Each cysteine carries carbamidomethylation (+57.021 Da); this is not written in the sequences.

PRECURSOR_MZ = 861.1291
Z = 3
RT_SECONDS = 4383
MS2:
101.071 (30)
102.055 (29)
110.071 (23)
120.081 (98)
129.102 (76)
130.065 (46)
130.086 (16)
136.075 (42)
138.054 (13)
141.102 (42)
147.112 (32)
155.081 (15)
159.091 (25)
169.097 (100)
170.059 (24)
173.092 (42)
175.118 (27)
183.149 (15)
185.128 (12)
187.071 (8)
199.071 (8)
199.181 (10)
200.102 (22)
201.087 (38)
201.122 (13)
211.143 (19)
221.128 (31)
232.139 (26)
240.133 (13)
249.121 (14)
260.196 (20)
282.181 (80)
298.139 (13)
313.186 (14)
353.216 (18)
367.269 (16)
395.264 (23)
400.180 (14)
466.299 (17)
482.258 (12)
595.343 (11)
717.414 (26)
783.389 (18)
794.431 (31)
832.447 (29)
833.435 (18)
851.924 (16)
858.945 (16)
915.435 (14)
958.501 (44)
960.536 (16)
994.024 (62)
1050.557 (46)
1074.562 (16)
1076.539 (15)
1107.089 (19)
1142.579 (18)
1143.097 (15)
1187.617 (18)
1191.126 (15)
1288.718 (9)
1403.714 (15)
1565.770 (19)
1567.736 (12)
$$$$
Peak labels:
y1 +K: 147.112
y2 +L: 260.196
y6: 717.414
y7 +N(deam): 832.447
y8 +K: 960.536
y9 +N: 1074.562
y11 +TL: 1288.718
y12 +D: 1403.714
y14^2+ +AL: 794.431
y15^2+ +E: 858.945
y17^2+ +AQ: 958.501
y18^2+ +A: 994.024
y19^2+ +L: 1050.557
y20^2+ +L: 1107.089
b2 +AE: 201.087
b3 +P: 298.139
b5 +AL: 482.258
b6 +L: 595.343
y1-18: 129.102
y1-17: 130.086
a2: 173.092
int PAL: 282.181
int PALL: 395.264
int AAQE: 400.180
int PALLA: 466.299
immonium Q: 101.071
immonium E: 102.055
Peptide candidates:
- AEPALLAAQEALDTLNKN(deam)NLTELK (90%)
- AEPALLAAQEALDTLNKNN(deam)LTELK (5%)
Same sequence; the site is what is uncertain.
Mods: deamidation on N18 | Molecular formula: C112H189N29O40 | Theoretical neutral mass: 2580.3647 Da | Matched intensity: 47% | Backbone bonds with an ion: 16 of 23 | Source protein: Dynein axonemal heavy chain 17 (DNAH17, Q9UFH2) | Protein positions: 3129-3152 | Organism: Homo sapiens | Order taken from the database: A1-E2, A8-Q9, A11-L12, T14-L15, N19-E22

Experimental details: This sample is of Homo sapiens origin. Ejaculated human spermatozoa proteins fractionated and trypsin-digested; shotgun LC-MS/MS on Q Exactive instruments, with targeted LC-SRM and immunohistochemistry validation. Experimental condition: material: ejaculated spermatozoa. Digestion was done with trypsin. Spectra were acquired by HCD fragmentation.